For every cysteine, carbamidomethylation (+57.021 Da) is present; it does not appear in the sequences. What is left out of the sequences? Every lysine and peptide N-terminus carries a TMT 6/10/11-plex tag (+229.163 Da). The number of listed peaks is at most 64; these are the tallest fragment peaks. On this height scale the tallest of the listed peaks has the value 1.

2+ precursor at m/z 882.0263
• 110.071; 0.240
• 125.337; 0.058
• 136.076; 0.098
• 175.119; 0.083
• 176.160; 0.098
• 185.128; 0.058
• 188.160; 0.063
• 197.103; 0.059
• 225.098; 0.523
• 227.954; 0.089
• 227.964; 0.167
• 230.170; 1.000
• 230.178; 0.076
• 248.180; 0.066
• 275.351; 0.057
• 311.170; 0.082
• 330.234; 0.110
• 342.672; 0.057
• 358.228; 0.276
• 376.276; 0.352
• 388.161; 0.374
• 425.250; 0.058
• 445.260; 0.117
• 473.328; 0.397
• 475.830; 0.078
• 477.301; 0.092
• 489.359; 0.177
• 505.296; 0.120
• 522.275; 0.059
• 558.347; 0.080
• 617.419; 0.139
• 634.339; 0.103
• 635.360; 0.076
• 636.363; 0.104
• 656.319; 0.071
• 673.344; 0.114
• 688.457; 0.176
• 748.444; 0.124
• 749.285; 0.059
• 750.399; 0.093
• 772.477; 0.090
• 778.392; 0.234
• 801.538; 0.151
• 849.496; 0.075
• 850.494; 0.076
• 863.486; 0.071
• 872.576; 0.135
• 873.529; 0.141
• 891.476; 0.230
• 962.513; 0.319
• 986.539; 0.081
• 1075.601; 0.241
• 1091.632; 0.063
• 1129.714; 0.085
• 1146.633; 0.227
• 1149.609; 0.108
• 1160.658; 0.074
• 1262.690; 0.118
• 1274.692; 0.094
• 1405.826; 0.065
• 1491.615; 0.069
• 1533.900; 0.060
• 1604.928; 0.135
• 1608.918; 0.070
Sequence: QFEGSLALAQLK (near certain, 99%)
PTMs: only the fixed ones | Matched intensity: 50% | Bond coverage: 10 of 11 | Source protein: Myosin heavy chain 95F (jar, Q01989) | Protein's organism: Drosophila melanogaster | Observed mass: 1762.038 Da | Order not shown by the fragments: G4-S5
Assigned peaks: 230.170 (intact tag), 330.234 (a1), 358.228 (b1), 376.276 (y1), 477.301 (a2), 489.359 (y2), 505.296 (b2), 617.419 (y3), 634.339 (b3), 673.344 (b4-H2O), 688.457 (y4), 750.399 (a5), 778.392 (b5), 801.538 (y5), 863.486 (a6), 872.576 (y6), 891.476 (b6), 962.513 (b7), 1075.601 (b8), 1129.714 (y9), 1146.633 (b9), 1274.692 (b10), 1405.826 (y11)

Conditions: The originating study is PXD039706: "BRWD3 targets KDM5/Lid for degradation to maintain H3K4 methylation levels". Source species: Drosophila melanogaster. The digest was prepared with trypsin. For these measurements the instrument was Orbitrap Fusion and fragmentation was done by HCD.